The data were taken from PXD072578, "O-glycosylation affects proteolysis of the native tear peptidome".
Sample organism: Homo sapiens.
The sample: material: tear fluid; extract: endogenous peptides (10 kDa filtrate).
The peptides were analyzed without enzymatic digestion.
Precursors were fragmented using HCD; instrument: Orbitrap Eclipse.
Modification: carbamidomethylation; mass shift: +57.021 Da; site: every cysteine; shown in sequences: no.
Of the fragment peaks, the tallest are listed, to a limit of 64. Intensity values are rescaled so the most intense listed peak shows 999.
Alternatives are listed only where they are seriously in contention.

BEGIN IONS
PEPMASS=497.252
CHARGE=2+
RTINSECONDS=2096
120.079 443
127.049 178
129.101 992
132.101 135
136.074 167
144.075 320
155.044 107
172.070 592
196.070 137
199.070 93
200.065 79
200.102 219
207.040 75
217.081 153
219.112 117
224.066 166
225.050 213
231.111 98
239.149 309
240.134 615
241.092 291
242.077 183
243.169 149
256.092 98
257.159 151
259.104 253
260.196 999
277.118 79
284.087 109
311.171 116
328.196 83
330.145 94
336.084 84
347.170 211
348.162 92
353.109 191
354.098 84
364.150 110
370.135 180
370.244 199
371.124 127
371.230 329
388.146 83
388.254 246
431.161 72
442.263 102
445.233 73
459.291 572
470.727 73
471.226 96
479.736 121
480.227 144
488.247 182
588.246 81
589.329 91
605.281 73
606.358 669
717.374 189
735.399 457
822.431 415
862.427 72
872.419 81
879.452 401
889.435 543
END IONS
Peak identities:
m/z 120.079: F immonium
m/z 132.101: y1
m/z 144.075: a2
m/z 155.044: b2-17
m/z 172.070: b2
m/z 199.070: internal-SE-18
m/z 200.102: internal-AQ
m/z 217.081: internal-SE
m/z 219.112: internal-FA
m/z 231.111: a3
m/z 241.092: b3-18
m/z 242.077: b3-17
m/z 243.169: y2-17
m/z 257.159: internal-QK
m/z 259.104: b3
m/z 260.196: y2
m/z 277.118: internal-EF
m/z 328.196: internal-AQK
m/z 347.170: internal-FAQ
m/z 364.150: internal-SEF
m/z 370.135: b4-18
m/z 370.244: y3-18
m/z 371.230: y3-17
m/z 388.146: b4
m/z 388.254: y3
m/z 442.263: y4-17
m/z 459.291: y4
m/z 488.247: parent-18(2+)
m/z 589.329: y5-17
m/z 606.358: y5
m/z 735.399: y6
m/z 822.431: y7
m/z 862.427: y8-17
m/z 879.452: y8
First choice: NGSEFAQKL
Match confidence: almost certain
Alternatives: n/a
Modified residues: none | Formula: C43H68N12O15 | Calculated monoisotopic mass: 992.4927 Da | Share of listed intensity explained: 62% | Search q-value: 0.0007 | Measured neutral mass: 992.489 Da | Order taken from the database: none